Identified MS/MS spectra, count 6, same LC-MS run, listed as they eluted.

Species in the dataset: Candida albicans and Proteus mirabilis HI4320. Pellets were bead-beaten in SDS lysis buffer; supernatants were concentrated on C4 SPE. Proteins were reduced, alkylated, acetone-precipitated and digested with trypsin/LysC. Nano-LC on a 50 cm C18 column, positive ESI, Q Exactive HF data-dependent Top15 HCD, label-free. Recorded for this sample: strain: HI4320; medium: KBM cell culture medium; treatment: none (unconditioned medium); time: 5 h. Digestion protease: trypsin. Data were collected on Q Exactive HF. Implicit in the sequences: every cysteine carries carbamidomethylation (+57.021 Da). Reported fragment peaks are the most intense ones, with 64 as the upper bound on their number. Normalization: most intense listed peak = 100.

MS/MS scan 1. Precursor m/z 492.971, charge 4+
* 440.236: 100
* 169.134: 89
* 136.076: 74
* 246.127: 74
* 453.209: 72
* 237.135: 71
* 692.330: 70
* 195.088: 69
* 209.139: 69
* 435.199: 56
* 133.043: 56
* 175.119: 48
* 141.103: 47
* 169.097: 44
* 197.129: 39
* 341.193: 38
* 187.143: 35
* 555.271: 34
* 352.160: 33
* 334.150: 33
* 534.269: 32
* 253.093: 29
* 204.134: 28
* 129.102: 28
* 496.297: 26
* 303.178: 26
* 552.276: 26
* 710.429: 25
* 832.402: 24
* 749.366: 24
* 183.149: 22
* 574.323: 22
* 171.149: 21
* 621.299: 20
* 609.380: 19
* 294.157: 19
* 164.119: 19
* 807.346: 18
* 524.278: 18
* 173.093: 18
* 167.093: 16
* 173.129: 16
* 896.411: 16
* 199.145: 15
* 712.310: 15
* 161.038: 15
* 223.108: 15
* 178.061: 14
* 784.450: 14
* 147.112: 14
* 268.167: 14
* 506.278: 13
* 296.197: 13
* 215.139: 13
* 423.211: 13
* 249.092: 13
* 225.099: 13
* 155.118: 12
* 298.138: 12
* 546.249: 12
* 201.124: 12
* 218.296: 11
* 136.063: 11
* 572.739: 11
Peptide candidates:
  HVDTVCISSYDHDHQR [almost certain]
From protein: Xanthine-guanine phosphoribosyltransferase (gpt, B4EUU7); Order taken from the database: H1-V2, S8-Y10
Annotation:
* 440.236: 100 <y3+>
* 169.134: 89 <none>
* 136.076: 74 <immonium Y>
* 246.127: 74 <none>
* 453.209: 72 <b4+>
* 237.135: 71 <b2+>
* 692.330: 70 <y5+>
* 195.088: 69 <none>
* 209.139: 69 <a2+>
* 435.199: 56 <b4-H2O+>
* 133.043: 56 <immonium C(cam)>
* 175.119: 48 <y1+>
* 141.103: 47 <none>
* 169.097: 44 <none>
* 197.129: 39 <none>
* 341.193: 38 <none>
* 187.143: 35 <none>
* 555.271: 34 <y4+>
* 352.160: 33 <b3+>
* 334.150: 33 <b3-H2O+>
* 534.269: 32 <b5-H2O+>
* 253.093: 29 <internal DH>
* 204.134: 28 <none>
* 129.102: 28 <none>
* 496.297: 26 <none>
* 303.178: 26 <y2+>
* 552.276: 26 <b5+>
* 710.429: 25 <none>
* 832.402: 24 <none>
* 749.366: 24 <none>
* 183.149: 22 <none>
* 574.323: 22 <none>
* 171.149: 21 <none>
* 621.299: 20 <none>
* 609.380: 19 <none>
* 294.157: 19 <none>
* 164.119: 19 <none>
* 807.346: 18 <y6+>
* 524.278: 18 <a5+>
* 173.093: 18 <none>
* 167.093: 16 <none>
* 173.129: 16 <internal TV-CO>
* 896.411: 16 <none>
* 199.145: 15 <none>
* 712.310: 15 <b6+>
* 161.038: 15 <none>
* 223.108: 15 <none>
* 178.061: 14 <none>
* 784.450: 14 <none>
* 147.112: 14 <none>
* 268.167: 14 <none>
* 506.278: 13 <none>
* 296.197: 13 <none>
* 215.139: 13 <none>
* 423.211: 13 <y3-NH3+>
* 249.092: 13 <none>
* 225.099: 13 <internal DH-CO>
* 155.118: 12 <none>
* 298.138: 12 <none>
* 546.249: 12 <none>
* 201.124: 12 <internal TV>
* 218.296: 11 <none>
* 136.063: 11 <none>
* 572.739: 11 <y9++>

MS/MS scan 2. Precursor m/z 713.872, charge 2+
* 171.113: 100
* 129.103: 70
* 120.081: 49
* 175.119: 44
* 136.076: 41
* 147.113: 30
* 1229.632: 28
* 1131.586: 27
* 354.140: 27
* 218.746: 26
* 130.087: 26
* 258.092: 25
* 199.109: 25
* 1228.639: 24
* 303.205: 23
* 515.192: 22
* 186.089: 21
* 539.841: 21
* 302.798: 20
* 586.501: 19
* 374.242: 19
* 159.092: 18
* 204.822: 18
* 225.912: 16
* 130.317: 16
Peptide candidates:
  TPPCADALINAGVK [highly likely]
From protein: Riboflavin biosynthesis protein RibD (ribD, B4EU18); Order taken from the database: T1-P2, C4-N10, G12-V13
Annotation:
* 171.113: 100 <a2+>
* 129.103: 70 <y1-H2O+>
* 120.081: 49 <none>
* 175.119: 44 <none>
* 136.076: 41 <none>
* 147.113: 30 <y1+>
* 1229.632: 28 <y12+ M+1>
* 1131.586: 27 <y11+>
* 354.140: 27 <none>
* 218.746: 26 <none>
* 130.087: 26 <y1-NH3+>
* 258.092: 25 <none>
* 199.109: 25 <b2+>
* 1228.639: 24 <y12+>
* 303.205: 23 <y3+>
* 515.192: 22 <internal PCADA>
* 186.089: 21 <none>
* 539.841: 21 <none>
* 302.798: 20 <none>
* 586.501: 19 <none>
* 374.242: 19 <y4+>
* 159.092: 18 <none>
* 204.822: 18 <none>
* 225.912: 16 <none>
* 130.317: 16 <none>

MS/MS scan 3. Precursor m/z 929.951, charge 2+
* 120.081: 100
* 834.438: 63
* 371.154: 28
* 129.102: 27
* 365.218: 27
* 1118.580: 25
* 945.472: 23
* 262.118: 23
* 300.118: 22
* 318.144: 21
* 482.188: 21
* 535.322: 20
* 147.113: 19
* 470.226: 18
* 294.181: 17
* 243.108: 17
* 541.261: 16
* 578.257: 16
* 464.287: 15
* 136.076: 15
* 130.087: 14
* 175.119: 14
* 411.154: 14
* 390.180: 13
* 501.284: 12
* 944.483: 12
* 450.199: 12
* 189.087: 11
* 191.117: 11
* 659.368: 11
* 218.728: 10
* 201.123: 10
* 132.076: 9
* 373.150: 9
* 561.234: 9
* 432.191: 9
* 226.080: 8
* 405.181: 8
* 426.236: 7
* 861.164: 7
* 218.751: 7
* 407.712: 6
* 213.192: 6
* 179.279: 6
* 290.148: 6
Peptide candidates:
  STFNQYGVQPSDAVAFK [almost certain]
From protein: Phage repressor protein (PMI1727, B4EZ24); Order taken from the database: S1-T2, F3-N4, G7-Q9, P10-D12
Annotation:
* 120.081: 100 <immonium F>
* 834.438: 63 <y8+>
* 371.154: 28 <internal PSDA>
* 129.102: 27 <y1-H2O+>
* 365.218: 27 <y3+>
* 1118.580: 25 <y11+>
* 945.472: 23 <y9-NH3+>
* 262.118: 23 <internal FN>
* 300.118: 22 <internal PSD>
* 318.144: 21 <b3-H2O+>
* 482.188: 21 <none>
* 535.322: 20 <y5+>
* 147.113: 19 <y1+>
* 470.226: 18 <internal PSDAV>
* 294.181: 17 <y2+>
* 243.108: 17 <internal NQ>
* 541.261: 16 <internal PSDAVA>
* 578.257: 16 <b5+>
* 464.287: 15 <y4+>
* 136.076: 15 <immonium Y>
* 130.087: 14 <y1-NH3+>
* 175.119: 14 <none>
* 411.154: 14 <none>
* 390.180: 13 <internal FNQ>
* 501.284: 12 <none>
* 944.483: 12 <y9-H2O+>
* 450.199: 12 <b4+>
* 189.087: 11 <b2+>
* 191.117: 11 <none>
* 659.368: 11 <none>
* 218.728: 10 <none>
* 201.123: 10 <none>
* 132.076: 9 <none>
* 373.150: 9 <none>
* 561.234: 9 <b5-NH3+>
* 432.191: 9 <b4-H2O+>
* 226.080: 8 <none>
* 405.181: 8 <none>
* 426.236: 7 <none>
* 861.164: 7 <none>
* 218.751: 7 <none>
* 407.712: 6 <none>
* 213.192: 6 <none>
* 179.279: 6 <none>
* 290.148: 6 <none>

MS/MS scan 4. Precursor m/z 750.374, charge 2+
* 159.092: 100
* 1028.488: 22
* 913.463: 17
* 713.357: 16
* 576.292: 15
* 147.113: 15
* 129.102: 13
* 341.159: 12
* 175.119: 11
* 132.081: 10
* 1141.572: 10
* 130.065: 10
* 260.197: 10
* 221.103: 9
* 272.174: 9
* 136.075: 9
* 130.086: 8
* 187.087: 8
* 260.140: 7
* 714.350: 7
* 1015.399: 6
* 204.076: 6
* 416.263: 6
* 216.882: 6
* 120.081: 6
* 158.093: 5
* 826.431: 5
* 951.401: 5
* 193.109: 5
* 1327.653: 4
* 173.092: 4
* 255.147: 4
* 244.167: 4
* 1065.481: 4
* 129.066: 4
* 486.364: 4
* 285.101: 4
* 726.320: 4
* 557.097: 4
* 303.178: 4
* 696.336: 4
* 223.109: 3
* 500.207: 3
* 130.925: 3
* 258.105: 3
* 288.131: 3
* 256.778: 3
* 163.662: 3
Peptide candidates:
  ATWLDSLHCLQR [almost certain]
From protein: NADPH:quinone reductase (qor, B4EYI5); Order taken from the database: A1-T2
Annotation:
* 159.092: 100 <immonium W>
* 1028.488: 22 <y8+>
* 913.463: 17 <y7+>
* 713.357: 16 <y5+>
* 576.292: 15 <y4+>
* 147.113: 15 <none>
* 129.102: 13 <none>
* 341.159: 12 <b3-H2O+>
* 175.119: 11 <y1+>
* 132.081: 10 <none>
* 1141.572: 10 <y9+>
* 130.065: 10 <none>
* 260.197: 10 <none>
* 221.103: 9 <none>
* 272.174: 9 <none>
* 136.075: 9 <none>
* 130.086: 8 <none>
* 187.087: 8 <none>
* 260.140: 7 <none>
* 714.350: 7 <none>
* 1015.399: 6 <none>
* 204.076: 6 <none>
* 416.263: 6 <y3+>
* 216.882: 6 <none>
* 120.081: 6 <none>
* 158.093: 5 <y1-NH3+>
* 826.431: 5 <y6+>
* 951.401: 5 <none>
* 193.109: 5 <none>
* 1327.653: 4 <y10+>
* 173.092: 4 <b2+>
* 255.147: 4 <none>
* 244.167: 4 <none>
* 1065.481: 4 <none>
* 129.066: 4 <none>
* 486.364: 4 <none>
* 285.101: 4 <none>
* 726.320: 4 <none>
* 557.097: 4 <none>
* 303.178: 4 <y2+>
* 696.336: 4 <y5-NH3+>
* 223.109: 3 <none>
* 500.207: 3 <none>
* 130.925: 3 <none>
* 258.105: 3 <none>
* 288.131: 3 <none>
* 256.778: 3 <none>
* 163.662: 3 <none>

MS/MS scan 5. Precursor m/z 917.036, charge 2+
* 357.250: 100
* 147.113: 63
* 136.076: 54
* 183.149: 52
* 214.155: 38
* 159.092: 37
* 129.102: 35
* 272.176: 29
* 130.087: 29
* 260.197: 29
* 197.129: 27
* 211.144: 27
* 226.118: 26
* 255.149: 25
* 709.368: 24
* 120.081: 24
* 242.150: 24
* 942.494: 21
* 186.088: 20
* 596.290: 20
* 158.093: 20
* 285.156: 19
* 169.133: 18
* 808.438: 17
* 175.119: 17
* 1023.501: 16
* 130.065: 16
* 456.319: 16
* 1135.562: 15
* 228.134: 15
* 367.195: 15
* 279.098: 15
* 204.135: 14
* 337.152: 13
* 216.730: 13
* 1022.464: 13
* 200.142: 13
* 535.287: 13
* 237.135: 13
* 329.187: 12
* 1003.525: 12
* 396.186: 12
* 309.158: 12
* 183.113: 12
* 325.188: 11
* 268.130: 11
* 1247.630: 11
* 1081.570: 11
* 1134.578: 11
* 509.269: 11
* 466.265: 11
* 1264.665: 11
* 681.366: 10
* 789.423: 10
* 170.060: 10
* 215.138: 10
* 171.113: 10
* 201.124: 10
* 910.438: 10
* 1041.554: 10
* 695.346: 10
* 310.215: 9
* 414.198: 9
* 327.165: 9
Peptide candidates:
  QLINTVHVDMLIVPLK [highly likely]
From protein: Universal stress protein (uspA, B4F019); Order taken from the database: Q1-L2, I3-L11
Annotation:
* 357.250: 100 <y3+>
* 147.113: 63 <y1+>
* 136.076: 54 <none>
* 183.149: 52 <none>
* 214.155: 38 <a2+>
* 159.092: 37 <none>
* 129.102: 35 <y1-H2O+>
* 272.176: 29 <none>
* 130.087: 29 <y1-NH3+>
* 260.197: 29 <y2+>
* 197.129: 27 <none>
* 211.144: 27 <none>
* 226.118: 26 <none>
* 255.149: 25 <none>
* 709.368: 24 <none>
* 120.081: 24 <none>
* 242.150: 24 <b2+>
* 942.494: 21 <none>
* 186.088: 20 <none>
* 596.290: 20 <none>
* 158.093: 20 <none>
* 285.156: 19 <none>
* 169.133: 18 <none>
* 808.438: 17 <none>
* 175.119: 17 <none>
* 1023.501: 16 <none>
* 130.065: 16 <none>
* 456.319: 16 <y4+>
* 1135.562: 15 <none>
* 228.134: 15 <none>
* 367.195: 15 <none>
* 279.098: 15 <none>
* 204.135: 14 <none>
* 337.152: 13 <none>
* 216.730: 13 <none>
* 1022.464: 13 <none>
* 200.142: 13 <none>
* 535.287: 13 <none>
* 237.135: 13 <none>
* 329.187: 12 <none>
* 1003.525: 12 <b9-NH3+>
* 396.186: 12 <none>
* 309.158: 12 <none>
* 183.113: 12 <none>
* 325.188: 11 <none>
* 268.130: 11 <none>
* 1247.630: 11 <none>
* 1081.570: 11 <none>
* 1134.578: 11 <none>
* 509.269: 11 <none>
* 466.265: 11 <none>
* 1264.665: 11 <b11+>
* 681.366: 10 <none>
* 789.423: 10 <b7-NH3+>
* 170.060: 10 <none>
* 215.138: 10 <none>
* 171.113: 10 <none>
* 201.124: 10 <none>
* 910.438: 10 <none>
* 1041.554: 10 <none>
* 695.346: 10 <none>
* 310.215: 9 <internal IVP>
* 414.198: 9 <none>
* 327.165: 9 <none>

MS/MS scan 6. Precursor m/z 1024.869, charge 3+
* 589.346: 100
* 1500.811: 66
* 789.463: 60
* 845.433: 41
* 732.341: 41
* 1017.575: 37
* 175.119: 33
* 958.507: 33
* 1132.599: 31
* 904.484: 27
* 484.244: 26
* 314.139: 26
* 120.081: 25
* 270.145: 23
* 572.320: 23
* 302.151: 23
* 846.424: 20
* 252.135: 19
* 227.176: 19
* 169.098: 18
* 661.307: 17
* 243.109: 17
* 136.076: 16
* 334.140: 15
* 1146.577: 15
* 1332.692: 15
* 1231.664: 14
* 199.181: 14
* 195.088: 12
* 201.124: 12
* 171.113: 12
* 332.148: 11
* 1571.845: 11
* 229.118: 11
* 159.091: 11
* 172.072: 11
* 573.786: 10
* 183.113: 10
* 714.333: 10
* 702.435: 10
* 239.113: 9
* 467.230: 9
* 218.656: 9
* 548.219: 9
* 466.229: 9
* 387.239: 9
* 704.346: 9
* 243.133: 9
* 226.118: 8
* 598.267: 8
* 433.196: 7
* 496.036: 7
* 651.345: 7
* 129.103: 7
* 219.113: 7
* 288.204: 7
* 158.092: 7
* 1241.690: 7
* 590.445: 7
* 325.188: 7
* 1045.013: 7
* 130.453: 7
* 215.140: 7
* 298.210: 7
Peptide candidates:
  GHHTDIAIIMGLAGNAPATVDIDSIPGFIR [almost certain]
From protein: L-serine dehydratase (sdaA, B4EYC1); Order taken from the database: G1-H2, M10-G11, L12-N15, P17-A18, P26-F28
Annotation:
* 589.346: 100 <y5+>
* 1500.811: 66 <y14+>
* 789.463: 60 <y7+>
* 845.433: 41 <b8+>
* 732.341: 41 <b7+>
* 1017.575: 37 <y9+>
* 175.119: 33 <y1+>
* 958.507: 33 <b9+>
* 1132.599: 31 <y10+>
* 904.484: 27 <y8+>
* 484.244: 26 <internal PATVD>
* 314.139: 26 <b3-H2O+>
* 120.081: 25 <immonium F>
* 270.145: 23 <internal PAT>
* 572.320: 23 <y5-NH3+>
* 302.151: 23 <internal IMG>
* 846.424: 20 <none>
* 252.135: 19 <internal PAT-H2O>
* 227.176: 19 <internal II>
* 169.098: 18 <internal AP>
* 661.307: 17 <b6+>
* 243.109: 17 <internal AGN>
* 136.076: 16 <none>
* 334.140: 15 <none>
* 1146.577: 15 <b11+>
* 1332.692: 15 <y12+>
* 1231.664: 14 <y11+>
* 199.181: 14 <internal II-CO>
* 195.088: 12 <b2+>
* 201.124: 12 <internal TV>
* 171.113: 12 <internal GL>
* 332.148: 11 <b3+>
* 1571.845: 11 <y15+>
* 229.118: 11 <internal DI>
* 159.091: 11 <none>
* 172.072: 11 <internal GN>
* 573.786: 10 <b11++>
* 183.113: 10 <internal TV-H2O>
* 714.333: 10 <b7-H2O+>
* 702.435: 10 <y6+>
* 239.113: 9 <internal HT>
* 467.230: 9 <none>
* 218.656: 9 <none>
* 548.219: 9 <b5+>
* 466.229: 9 <none>
* 387.239: 9 <none>
* 704.346: 9 <a7+>
* 243.133: 9 <none>
* 226.118: 8 <none>
* 598.267: 8 <none>
* 433.196: 7 <b4+>
* 496.036: 7 <none>
* 651.345: 7 <none>
* 129.103: 7 <none>
* 219.113: 7 <none>
* 288.204: 7 <y2+>
* 158.092: 7 <y1-NH3+>
* 1241.690: 7 <none>
* 590.445: 7 <none>
* 325.188: 7 <none>
* 1045.013: 7 <none>
* 130.453: 7 <none>
* 215.140: 7 <none>
* 298.210: 7 <internal IAI>